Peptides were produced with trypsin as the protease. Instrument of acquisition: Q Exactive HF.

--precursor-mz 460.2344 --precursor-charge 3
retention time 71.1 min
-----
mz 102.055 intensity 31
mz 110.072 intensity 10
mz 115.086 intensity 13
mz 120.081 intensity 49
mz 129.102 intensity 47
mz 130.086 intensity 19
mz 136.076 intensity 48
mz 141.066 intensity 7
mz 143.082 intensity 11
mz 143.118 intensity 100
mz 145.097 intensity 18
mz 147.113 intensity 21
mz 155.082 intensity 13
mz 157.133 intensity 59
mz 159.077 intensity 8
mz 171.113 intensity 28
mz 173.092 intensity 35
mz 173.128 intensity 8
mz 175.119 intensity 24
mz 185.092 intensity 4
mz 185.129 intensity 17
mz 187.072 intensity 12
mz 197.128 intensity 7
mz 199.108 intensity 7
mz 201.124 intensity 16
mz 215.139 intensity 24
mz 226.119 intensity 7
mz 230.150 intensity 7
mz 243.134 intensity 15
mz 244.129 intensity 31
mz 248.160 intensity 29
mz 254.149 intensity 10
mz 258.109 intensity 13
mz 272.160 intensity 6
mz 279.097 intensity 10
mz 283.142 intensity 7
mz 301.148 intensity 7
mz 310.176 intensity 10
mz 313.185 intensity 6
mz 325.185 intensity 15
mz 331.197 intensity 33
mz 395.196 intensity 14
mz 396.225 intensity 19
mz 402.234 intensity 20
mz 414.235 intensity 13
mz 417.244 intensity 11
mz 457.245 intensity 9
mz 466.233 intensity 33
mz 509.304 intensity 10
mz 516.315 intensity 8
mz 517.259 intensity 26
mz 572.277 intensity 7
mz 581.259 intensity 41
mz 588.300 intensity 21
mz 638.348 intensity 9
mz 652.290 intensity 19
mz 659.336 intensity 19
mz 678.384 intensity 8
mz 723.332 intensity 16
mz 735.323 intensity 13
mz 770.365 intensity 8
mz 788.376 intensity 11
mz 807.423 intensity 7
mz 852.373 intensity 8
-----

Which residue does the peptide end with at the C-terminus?
Residue: lysine (K).

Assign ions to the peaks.
102.055 = E immonium, 129.102 = y1-H2O, 130.086 = y1-NH3, 143.118 = a2, 147.113 = y1, 171.113 = b2, 226.119 = TAA-H2O internal, 230.150 = y2-H2O, 244.129 = TAA internal, 248.160 = y2, 254.149 = b3-H2O, 258.109 = AAD internal, 272.160 = b3, 325.185 = b4-H2O, 331.197 = y3-CH4SO, 395.196 = y3, 396.225 = b5-H2O, 402.234 = y4-CH4SO, 414.235 = b5, 466.233 = y4, 509.304 = b6-H2O, 517.259 = y5-CH4SO, 581.259 = y5, 588.300 = y6-CH4SO, 638.348 = b7-H2O, 652.290 = y6, 659.336 = y7-CH4SO, 723.332 = y7, 788.376 = y8-CH4SO, 852.373 = y8

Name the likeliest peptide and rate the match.
1. GLTAAIEAADAM[Oxidation]TK - 99%

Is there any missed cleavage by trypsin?
The peptide contains none.